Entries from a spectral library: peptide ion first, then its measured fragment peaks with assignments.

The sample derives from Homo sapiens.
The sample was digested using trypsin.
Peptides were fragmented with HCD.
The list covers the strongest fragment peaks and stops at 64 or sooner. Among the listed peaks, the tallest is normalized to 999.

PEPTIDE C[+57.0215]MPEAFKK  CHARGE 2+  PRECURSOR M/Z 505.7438
110.071: 383
120.081: 215 "F immonium"
129.102: 874 "y1-H2O"
136.076: 309
147.113: 296 "y1"
175.119: 210
216.080: 999
227.103: 102
264.083: 407 "a2"
275.207: 137 "y2"
292.078: 91 "b2"
298.139: 173 "int PEA"
301.114: 22
306.120: 32
324.130: 97
337.191: 30
360.208: 135 "y6++"
383.167: 21
412.771: 83
417.213: 86 "y7-NH3++"
422.275: 52 "y3"
437.215: 67
445.208: 104 "int PEAF"
493.313: 99 "y4"
573.303: 84 "int PEAFK"
574.391: 62
587.302: 86
619.301: 102
622.356: 64 "y5"
623.311: 40
662.363: 37
687.476: 48
718.388: 29
719.408: 760 "y6"
780.510: 37
796.411: 40
810.437: 11
824.528: 29
827.298: 26
850.451: 29 "y7"
864.466: 19
865.377: 14
932.533: 14
1040.543: 18
1043.487: 10
Confidence in the match: 99%

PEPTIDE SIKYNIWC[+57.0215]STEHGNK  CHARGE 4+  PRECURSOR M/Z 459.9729
110.071: 316 "H immonium"
129.102: 862 "y1-H2O"
136.076: 270 "Y immonium"
147.113: 299 "y1"
159.091: 999 "W immonium"
173.128: 511 "a2"
201.123: 156 "b2"
220.075: 71
256.092: 58
260.197: 139
274.103: 127
278.113: 72 "int YN"
310.157: 47
318.177: 119 "y3"
345.224: 72
361.187: 57
386.682: 61 "y7++"
389.182: 44
455.235: 127 "y4"
458.185: 93 "y8-NH3++"
466.698: 193 "y8++"
502.265: 51
519.293: 66 "int IKYN"
551.224: 123 "y9-NH3++"
559.736: 39 "y9++"
584.277: 57 "y5"
589.296: 47 "b5-NH3"
603.814: 28
606.324: 201 "b5"
618.298: 39 "b10-H2O++"
619.299: 53
685.325: 124 "y6"
719.408: 98 "b6"
727.469: 48
772.357: 212 "y7"
804.292: 17
820.395: 12
914.376: 22 "y8-H2O"
915.365: 27 "y8-NH3"
932.388: 132 "y8"
944.552: 14
956.323: 16
1118.462: 25 "y9"
Confidence in the match: 99%